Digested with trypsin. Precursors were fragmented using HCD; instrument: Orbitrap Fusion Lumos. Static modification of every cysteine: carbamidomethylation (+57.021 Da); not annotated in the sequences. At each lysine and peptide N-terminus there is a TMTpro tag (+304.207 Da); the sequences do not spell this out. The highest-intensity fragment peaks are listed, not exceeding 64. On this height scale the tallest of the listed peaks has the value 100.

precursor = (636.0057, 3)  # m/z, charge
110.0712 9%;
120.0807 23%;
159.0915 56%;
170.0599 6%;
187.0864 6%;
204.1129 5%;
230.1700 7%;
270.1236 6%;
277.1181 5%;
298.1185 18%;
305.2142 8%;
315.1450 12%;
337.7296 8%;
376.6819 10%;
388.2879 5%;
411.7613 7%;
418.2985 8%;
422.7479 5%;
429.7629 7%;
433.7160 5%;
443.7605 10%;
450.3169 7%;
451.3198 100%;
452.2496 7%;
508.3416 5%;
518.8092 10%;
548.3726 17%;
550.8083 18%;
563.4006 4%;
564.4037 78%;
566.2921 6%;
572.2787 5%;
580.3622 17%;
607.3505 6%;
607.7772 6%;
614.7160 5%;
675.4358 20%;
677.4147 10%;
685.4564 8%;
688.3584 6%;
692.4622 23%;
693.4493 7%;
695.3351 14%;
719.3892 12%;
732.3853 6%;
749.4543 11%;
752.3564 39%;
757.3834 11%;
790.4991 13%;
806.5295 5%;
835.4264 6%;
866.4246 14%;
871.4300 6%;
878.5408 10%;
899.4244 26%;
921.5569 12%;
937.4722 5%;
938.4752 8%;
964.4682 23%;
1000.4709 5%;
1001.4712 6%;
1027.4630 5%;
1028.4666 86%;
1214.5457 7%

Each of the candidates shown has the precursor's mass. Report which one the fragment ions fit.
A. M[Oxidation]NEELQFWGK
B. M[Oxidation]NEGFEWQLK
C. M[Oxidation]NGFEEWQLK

The answer is B. Matched b and y ion counts: 6 for A, 11 for B and 9 for C.

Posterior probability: 99%
Identified fragments:
m/z 120.0807: immonium F
m/z 159.0915: immonium W
m/z 277.1181: int(FE)
m/z 305.2142: cleaved tag
m/z 315.1450: int(WQ)
m/z 451.3198: y1
m/z 452.2496: b1
m/z 564.4037: y2
m/z 566.2921: b2
m/z 675.4358: y3-NH3
m/z 688.3584: b4-CH4SO
m/z 692.4622: y3
m/z 695.3351: b3
m/z 752.3564: b4
m/z 835.4264: b5-CH4SO
m/z 871.4300: a5
m/z 878.5408: y4
m/z 899.4244: b5
m/z 964.4682: b6-CH4SO
m/z 1000.4709: a6
m/z 1028.4666: b6
m/z 1214.5457: b7